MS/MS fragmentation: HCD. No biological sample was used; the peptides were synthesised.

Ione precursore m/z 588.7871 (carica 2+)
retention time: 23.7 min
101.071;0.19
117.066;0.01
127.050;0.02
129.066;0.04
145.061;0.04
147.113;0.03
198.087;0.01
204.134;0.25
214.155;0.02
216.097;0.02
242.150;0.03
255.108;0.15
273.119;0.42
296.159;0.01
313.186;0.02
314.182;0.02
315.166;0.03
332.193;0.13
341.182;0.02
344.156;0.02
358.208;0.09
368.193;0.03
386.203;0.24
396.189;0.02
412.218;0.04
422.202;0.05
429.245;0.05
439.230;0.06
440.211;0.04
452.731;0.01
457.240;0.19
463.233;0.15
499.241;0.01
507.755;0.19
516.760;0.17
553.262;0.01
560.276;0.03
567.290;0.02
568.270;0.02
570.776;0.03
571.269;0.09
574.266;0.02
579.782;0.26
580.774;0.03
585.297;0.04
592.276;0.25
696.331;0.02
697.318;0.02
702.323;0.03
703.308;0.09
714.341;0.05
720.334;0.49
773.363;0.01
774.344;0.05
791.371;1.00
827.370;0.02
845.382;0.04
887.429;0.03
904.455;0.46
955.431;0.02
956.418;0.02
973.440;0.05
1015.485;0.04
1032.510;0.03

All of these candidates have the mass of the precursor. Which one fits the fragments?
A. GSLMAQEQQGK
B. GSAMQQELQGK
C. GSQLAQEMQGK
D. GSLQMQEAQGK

Best fit: C

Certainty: near certain
Annotation:
147.113,y1
204.134,y2
332.193,y3
463.233,y4
592.276,y5
720.334,y6
791.371,y7
396.189,y7(2+)
904.455,y8
452.731,y8(2+)
1032.510,y9
516.760,y9(2+)
560.276,y10(2+)
145.061,b2
273.119,b3
386.203,b4
457.240,b5
585.297,b6
714.341,b7
845.382,b8
973.440,b9
314.182,y3-H2O
315.166,y3-NH3
574.266,y5-H2O
702.323,y6-H2O
703.308,y6-NH3
773.363,y7-H2O
774.344,y7-NH3
887.429,y8-NH3
1015.485,y9-NH3
507.755,y9-H2O(2+)
127.050,b2-H2O
255.108,b3-H2O
368.193,b4-H2O
439.230,b5-H2O
440.211,b5-NH3
567.290,b6-H2O
568.270,b6-NH3
696.331,b7-H2O
697.318,b7-NH3
827.370,b8-H2O
955.431,b9-H2O
956.418,b9-NH3
117.066,a2
358.208,a4
429.245,a5
579.782,parent-H2O(2+)
198.087,int SQ-H2O
214.155,int QL-CO
216.097,int SQ
242.150,int QL
313.186,int QLA
101.071,imm. Q